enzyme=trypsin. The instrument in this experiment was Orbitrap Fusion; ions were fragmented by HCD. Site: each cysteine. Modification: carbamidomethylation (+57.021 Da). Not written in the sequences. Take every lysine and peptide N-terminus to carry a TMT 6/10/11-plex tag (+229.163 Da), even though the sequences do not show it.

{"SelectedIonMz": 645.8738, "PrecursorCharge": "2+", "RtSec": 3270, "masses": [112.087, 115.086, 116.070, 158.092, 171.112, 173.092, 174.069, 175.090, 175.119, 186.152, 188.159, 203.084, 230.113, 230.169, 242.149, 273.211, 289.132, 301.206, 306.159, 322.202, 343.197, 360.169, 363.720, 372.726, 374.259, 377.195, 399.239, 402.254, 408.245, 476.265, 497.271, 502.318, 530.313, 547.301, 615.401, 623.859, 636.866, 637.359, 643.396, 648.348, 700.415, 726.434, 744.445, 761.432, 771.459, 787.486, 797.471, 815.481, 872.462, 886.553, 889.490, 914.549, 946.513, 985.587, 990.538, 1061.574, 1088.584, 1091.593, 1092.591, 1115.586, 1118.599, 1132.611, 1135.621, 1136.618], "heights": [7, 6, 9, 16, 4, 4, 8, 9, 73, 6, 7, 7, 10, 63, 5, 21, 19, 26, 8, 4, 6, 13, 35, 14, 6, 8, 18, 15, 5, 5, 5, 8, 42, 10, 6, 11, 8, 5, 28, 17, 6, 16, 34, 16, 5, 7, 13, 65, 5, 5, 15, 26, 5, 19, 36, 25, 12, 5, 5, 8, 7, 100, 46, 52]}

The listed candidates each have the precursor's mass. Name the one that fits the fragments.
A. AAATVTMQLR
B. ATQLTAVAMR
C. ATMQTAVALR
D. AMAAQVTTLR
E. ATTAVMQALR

B

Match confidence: 99%
What each peak is: 175.119 is y(1), 815.481 is b(6), 230.169 is cleaved tag, 530.313 is b(3), 990.538 is y(9), 744.445 is b(5), 643.396 is b(4), 914.549 is b(7), 301.206 is b(1), 273.211 is a(1), 289.132 is y(2)-NH3, 985.587 is b(8), 648.348 is y(6), 761.432 is y(7), 726.434 is b(5)-H2O, 158.092 is y(1)-NH3, 889.490 is y(8), 402.254 is b(2), 797.471 is b(6)-H2O, 360.169 is y(3)-NH3, 547.301 is y(5), 230.113 is TQ internal, 175.090 is AM-CO internal, 636.866 is precursor-H2O^2+, 306.159 is y(2), 377.195 is y(3), 502.318 is a(3), 203.084 is AM internal, 112.087 is R-NH3 immonium, 787.486 is a(6), 343.197 is TQL internal, 374.259 is a(2), 615.401 is a(4), 476.265 is y(4), 872.462 is y(8)-NH3, 242.149 is QL internal, 886.553 is a(7), 637.359 is precursor-NH3^2+, 173.092 is TA internal, 171.112 is AV internal